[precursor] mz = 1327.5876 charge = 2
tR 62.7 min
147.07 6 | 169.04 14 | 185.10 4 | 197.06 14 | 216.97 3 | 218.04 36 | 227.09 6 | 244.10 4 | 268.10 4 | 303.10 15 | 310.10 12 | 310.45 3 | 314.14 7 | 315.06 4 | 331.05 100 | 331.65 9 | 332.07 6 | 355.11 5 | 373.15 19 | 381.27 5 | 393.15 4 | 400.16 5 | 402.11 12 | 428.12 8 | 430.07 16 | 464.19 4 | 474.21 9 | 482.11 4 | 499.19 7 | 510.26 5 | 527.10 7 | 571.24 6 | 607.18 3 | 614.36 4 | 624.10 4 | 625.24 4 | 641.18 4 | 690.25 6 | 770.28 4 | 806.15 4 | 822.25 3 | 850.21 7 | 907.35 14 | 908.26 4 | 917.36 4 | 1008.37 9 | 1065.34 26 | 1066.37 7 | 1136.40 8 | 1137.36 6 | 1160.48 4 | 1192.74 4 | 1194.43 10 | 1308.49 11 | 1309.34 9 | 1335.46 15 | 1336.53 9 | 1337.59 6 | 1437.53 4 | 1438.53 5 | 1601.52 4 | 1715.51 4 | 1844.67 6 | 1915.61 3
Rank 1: C[Carbamidomethyl]GLVPVLAENYEN[Deamidated]EGTGC[Carbamidomethyl]TDTPEK
Certainty: fair, 75%
Other contenders: C[Carbamidomethyl]GLVPVLAEN[Deamidated]YENEGTGC[Carbamidomethyl]TDTPEK (speculative, 20%)
Ions assigned under the best match: y1 147.07; y3 373.15; y4 474.21; y6 690.25; y7 850.21; y8 907.35; y9 1008.37; y10 1065.34; y11 1194.43; y13 1438.53; y14 1601.52; y15 1715.51; y16 1844.67; y17 1915.61; b2 218.04; b3 331.05; b4 430.07; b5 527.10; y3-H2O 355.11; y5-H2O 571.24; a3 303.10; a4 402.11; a5 499.19; y8 isotope 908.26; y10 isotope 1066.37

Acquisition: The digest was prepared with trypsin. Spectra were acquired by HCD fragmentation. MS2 resolution: low (0.5 m/z tolerance).